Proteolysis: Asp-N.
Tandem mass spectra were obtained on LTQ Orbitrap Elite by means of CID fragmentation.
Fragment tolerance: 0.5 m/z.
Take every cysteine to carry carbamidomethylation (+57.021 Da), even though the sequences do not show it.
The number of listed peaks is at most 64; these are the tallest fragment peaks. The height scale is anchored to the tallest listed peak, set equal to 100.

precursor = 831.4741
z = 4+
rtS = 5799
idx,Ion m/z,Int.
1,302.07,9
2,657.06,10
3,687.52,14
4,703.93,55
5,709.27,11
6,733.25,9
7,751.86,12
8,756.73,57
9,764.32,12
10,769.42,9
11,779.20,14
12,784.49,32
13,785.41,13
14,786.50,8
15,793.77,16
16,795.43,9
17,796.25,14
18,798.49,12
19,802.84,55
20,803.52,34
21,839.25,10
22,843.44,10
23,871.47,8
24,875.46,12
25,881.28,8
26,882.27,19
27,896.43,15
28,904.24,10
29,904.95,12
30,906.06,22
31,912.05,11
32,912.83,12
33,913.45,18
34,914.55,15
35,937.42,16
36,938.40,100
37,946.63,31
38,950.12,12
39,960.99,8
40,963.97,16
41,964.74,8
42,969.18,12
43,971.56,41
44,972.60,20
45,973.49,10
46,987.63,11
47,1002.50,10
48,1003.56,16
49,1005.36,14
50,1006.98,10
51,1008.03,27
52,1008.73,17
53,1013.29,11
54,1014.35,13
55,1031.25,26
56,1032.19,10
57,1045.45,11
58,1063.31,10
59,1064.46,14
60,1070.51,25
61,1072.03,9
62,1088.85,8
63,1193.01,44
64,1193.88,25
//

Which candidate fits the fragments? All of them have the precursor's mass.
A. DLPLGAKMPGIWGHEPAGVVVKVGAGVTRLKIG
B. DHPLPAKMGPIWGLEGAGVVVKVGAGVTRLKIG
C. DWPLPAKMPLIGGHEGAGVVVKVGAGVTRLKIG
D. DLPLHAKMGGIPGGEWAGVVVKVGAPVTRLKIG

Best fit: C

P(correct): 99%
Fragment ions:
- 687.52: y6
- 843.44: y8
- 971.56: y10
- 1070.51: y11
- 1031.25: y22++
- 1193.01: y25++
- 302.07: b2
- 963.97: b19++
- 1063.31: b21++
- 769.42: y7-NH3
- 972.60: y10 iso1